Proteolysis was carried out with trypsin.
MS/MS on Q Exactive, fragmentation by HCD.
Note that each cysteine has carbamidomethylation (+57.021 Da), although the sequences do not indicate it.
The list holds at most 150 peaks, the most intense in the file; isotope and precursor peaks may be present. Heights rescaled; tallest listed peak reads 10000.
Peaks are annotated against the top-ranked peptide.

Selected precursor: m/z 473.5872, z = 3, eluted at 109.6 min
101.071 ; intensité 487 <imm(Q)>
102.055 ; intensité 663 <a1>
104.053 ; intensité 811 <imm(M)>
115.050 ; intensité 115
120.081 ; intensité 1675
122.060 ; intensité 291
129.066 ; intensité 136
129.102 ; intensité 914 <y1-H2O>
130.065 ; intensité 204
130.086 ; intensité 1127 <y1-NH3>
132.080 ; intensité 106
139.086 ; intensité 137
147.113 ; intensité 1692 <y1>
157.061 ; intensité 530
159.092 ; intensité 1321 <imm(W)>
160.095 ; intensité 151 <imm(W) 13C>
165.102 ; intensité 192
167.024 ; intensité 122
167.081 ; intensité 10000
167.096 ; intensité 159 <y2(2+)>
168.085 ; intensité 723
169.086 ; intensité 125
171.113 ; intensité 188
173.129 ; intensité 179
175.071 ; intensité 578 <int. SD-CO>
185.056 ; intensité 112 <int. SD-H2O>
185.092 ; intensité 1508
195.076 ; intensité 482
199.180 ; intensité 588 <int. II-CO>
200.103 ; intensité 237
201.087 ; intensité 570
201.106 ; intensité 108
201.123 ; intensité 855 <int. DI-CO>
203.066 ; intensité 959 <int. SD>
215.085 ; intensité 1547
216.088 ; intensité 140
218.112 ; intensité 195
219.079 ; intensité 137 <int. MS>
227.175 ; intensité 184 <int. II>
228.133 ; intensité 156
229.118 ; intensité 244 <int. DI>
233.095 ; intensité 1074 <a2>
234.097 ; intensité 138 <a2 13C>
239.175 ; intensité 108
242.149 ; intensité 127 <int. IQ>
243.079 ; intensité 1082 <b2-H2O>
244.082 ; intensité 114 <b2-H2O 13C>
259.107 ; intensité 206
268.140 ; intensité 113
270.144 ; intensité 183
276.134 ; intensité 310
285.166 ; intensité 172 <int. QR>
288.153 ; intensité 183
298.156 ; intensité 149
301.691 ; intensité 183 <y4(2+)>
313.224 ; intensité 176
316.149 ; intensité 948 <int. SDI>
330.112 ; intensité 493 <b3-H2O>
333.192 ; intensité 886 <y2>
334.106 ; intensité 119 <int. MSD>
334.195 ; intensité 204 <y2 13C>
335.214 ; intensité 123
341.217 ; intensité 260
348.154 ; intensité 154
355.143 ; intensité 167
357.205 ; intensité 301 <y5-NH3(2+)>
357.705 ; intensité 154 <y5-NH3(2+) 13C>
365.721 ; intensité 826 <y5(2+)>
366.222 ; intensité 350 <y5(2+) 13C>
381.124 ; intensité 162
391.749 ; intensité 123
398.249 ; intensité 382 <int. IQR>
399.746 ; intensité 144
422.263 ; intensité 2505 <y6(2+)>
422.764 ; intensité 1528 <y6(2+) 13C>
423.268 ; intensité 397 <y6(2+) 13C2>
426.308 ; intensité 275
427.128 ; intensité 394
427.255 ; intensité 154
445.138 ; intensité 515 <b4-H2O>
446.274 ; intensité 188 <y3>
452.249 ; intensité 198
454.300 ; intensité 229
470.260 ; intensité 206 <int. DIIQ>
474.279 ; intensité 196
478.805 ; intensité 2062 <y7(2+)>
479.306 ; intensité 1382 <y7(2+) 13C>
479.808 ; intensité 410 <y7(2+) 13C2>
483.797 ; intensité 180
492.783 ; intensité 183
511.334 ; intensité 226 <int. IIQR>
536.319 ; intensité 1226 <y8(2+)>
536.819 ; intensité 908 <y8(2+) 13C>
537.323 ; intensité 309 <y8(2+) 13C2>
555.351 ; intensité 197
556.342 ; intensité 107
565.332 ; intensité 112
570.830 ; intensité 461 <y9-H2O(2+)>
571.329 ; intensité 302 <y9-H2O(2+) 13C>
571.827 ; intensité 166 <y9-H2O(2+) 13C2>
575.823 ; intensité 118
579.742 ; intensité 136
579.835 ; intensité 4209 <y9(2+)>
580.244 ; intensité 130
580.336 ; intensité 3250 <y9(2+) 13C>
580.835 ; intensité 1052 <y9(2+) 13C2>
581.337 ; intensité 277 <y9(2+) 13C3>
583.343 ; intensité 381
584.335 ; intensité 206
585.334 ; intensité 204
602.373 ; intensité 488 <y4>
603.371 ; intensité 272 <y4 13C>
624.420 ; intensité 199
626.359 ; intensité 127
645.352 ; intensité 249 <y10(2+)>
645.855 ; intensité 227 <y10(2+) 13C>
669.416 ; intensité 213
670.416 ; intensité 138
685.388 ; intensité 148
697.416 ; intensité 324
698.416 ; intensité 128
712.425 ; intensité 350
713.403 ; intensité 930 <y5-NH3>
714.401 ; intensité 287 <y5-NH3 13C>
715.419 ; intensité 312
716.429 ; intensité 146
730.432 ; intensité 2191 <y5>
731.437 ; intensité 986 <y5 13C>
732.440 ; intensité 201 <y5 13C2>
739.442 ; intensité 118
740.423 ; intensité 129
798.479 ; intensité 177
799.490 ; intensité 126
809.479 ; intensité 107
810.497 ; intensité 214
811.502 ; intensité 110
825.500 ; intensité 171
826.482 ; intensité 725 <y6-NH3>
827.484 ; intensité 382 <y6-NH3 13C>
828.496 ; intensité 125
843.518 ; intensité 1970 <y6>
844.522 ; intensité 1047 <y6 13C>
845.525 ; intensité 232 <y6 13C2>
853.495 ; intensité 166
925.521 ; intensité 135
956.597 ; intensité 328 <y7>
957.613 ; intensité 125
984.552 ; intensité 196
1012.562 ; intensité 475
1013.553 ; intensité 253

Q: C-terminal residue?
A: The residue is lysine (K).

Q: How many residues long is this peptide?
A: 11 residues.

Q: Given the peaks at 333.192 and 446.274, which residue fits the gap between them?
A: Gap of 113.082 observed, consistent with residue mass 113.084 for leucine or isoleucine (L/I).

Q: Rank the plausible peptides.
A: EMSDIIQRLWK
Chance of being right: 99%

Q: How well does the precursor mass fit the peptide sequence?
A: The computed m/z is 473.5869; the error is therefore +0.7 ppm.

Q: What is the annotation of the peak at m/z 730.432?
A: The peak at m/z 730.432 is assigned to y5, which represents the last 5 residues (QRLWK), charge 1+.